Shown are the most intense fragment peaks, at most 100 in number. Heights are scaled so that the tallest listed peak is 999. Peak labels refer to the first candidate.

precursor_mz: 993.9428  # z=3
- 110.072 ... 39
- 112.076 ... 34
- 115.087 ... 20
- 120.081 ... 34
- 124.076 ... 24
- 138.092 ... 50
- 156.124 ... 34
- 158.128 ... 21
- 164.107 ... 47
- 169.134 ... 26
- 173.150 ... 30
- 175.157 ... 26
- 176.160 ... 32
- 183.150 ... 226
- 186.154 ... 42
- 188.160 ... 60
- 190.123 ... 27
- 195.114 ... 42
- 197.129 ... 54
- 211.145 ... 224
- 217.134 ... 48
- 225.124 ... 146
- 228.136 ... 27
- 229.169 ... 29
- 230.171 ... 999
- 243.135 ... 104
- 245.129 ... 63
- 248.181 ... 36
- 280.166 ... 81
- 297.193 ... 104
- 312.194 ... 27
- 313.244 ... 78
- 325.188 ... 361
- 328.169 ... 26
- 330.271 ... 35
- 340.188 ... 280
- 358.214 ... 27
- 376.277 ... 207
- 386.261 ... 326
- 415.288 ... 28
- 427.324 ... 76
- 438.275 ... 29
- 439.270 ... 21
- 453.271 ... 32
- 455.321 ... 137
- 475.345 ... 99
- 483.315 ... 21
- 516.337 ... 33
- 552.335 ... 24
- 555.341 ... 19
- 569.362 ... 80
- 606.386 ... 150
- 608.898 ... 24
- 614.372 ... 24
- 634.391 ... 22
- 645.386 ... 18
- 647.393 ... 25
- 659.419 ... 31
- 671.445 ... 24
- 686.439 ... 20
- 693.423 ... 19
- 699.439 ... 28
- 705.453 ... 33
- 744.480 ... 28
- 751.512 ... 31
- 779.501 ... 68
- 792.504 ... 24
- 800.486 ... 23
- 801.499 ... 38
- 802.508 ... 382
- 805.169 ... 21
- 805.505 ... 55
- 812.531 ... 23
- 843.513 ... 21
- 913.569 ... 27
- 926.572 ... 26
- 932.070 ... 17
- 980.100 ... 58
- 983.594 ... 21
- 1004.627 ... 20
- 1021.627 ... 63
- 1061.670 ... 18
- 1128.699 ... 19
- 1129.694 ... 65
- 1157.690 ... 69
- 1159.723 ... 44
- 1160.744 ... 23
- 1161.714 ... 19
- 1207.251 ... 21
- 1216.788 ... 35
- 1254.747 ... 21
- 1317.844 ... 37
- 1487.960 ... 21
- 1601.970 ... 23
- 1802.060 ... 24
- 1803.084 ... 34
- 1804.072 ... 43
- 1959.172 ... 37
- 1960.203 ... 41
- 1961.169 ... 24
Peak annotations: [(120.081, "immonium F"), (225.124, "b2-H2O"), (230.171, "whole tag"), (243.135, "b2"), (312.194, "a3"), (325.188, "int. PLN"), (328.169, "int. PVM"), (340.188, "b3"), (358.214, "int. PFL"), (376.277, "y1"), (438.275, "int. LPLN"), (453.271, "b4"), (475.345, "y2"), (516.337, "int. TGK(+229.16)"), (569.362, "int. NPK(+229.16)"), (606.386, "y3"), (608.898, "y7^2"), (659.419, "y8^2"), (699.439, "int. PK(+229.16)PF"), (705.453, "y4"), (744.480, "y10^2"), (779.501, "int. PLNPK(+229.16)"), (801.499, "y11^2"), (802.508, "y5"), (812.531, "int. PK(+229.16)PFL"), (926.572, "int. PK(+229.16)PFLN"), (980.100, "y14^2"), (1021.627, "b7"), (1207.251, "y16^2"), (1216.788, "y7"), (1317.844, "y8")]
Rank 1: (+42.01)-SLPLNPK(+229.16)PFLNGLTGK(+229.16)PVMVK(+229.16)
Conf.: 0.99
Chemical formula: C131[13C]12H238N29[15N]3O33S | Theoretical neutral mass: 2978.7963 Da | Cleavages seen: 14 of 20 | Organism: Mus musculus | Precursor neutral mass: 2978.807 Da | Order taken from the database: S1-L2, P6-K7, P8-L10, G12-L13, G15-K16

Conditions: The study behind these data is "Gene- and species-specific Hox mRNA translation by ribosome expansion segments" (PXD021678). The sample was taken from Mus musculus. The sample: strain: C3H/10T1/2; material: cell lysate; extract: 4xS1m aptamer RNA pulldown, RNase A eluate. Protease used: trypsin. MS2 spectra: HCD, acquired on LTQ Orbitrap Elite.